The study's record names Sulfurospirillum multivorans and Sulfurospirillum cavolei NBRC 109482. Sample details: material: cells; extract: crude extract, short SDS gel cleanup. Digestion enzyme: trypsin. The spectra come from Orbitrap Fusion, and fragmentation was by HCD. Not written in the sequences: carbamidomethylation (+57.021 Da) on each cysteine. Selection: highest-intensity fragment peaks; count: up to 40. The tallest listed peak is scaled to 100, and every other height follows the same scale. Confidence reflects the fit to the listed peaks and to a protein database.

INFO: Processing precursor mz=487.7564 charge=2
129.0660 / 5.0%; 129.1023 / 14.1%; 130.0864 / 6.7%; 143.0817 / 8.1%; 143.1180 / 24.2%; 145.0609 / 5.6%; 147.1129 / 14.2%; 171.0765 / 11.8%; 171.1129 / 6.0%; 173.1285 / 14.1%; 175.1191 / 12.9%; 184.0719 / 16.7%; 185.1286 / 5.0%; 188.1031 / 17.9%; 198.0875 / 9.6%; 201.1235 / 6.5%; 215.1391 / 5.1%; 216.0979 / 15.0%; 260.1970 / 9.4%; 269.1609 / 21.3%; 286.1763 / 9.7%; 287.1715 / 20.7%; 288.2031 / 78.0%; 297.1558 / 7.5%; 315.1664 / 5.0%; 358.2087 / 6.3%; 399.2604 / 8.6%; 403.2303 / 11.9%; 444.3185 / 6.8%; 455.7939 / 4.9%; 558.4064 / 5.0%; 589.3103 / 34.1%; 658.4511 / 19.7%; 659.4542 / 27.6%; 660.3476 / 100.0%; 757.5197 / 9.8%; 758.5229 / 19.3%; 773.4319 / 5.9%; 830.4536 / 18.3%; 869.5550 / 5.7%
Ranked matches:
- GSGIAWDIR | 99%
Chemical formula: C43H67N13O13
Intensity explained: 55%
Bonds covered: 7 of 8
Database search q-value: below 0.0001
Observed mass: 973.498 Da
Order not fixed by the main ion series: G1-S2
Fragment matches:
129.0660 / 5.0% (unassigned); 129.1023 / 14.1% (unassigned); 130.0864 / 6.7% (unassigned); 143.0817 / 8.1% (unassigned); 143.1180 / 24.2% (internal GI-CO); 145.0609 / 5.6% (b2); 147.1129 / 14.2% (unassigned); 171.0765 / 11.8% (unassigned); 171.1129 / 6.0% (internal GI); 173.1285 / 14.1% (unassigned); 175.1191 / 12.9% (y1); 184.0719 / 16.7% (b3-H2O); 185.1286 / 5.0% (internal IA); 188.1031 / 17.9% (unassigned); 198.0875 / 9.6% (unassigned); 201.1235 / 6.5% (unassigned); 215.1391 / 5.1% (unassigned); 216.0979 / 15.0% (unassigned); 260.1970 / 9.4% (unassigned); 269.1609 / 21.3% (unassigned); 286.1763 / 9.7% (unassigned); 287.1715 / 20.7% (a4); 288.2031 / 78.0% (y2); 297.1558 / 7.5% (b4-H2O); 315.1664 / 5.0% (b4); 358.2087 / 6.3% (unassigned); 399.2604 / 8.6% (unassigned); 403.2303 / 11.9% (y3); 444.3185 / 6.8% (unassigned); 455.7939 / 4.9% (unassigned); 558.4064 / 5.0% (unassigned); 589.3103 / 34.1% (y4); 658.4511 / 19.7% (unassigned); 659.4542 / 27.6% (unassigned); 660.3476 / 100.0% (y5); 757.5197 / 9.8% (unassigned); 758.5229 / 19.3% (unassigned); 773.4319 / 5.9% (y6); 830.4536 / 18.3% (y7); 869.5550 / 5.7% (unassigned)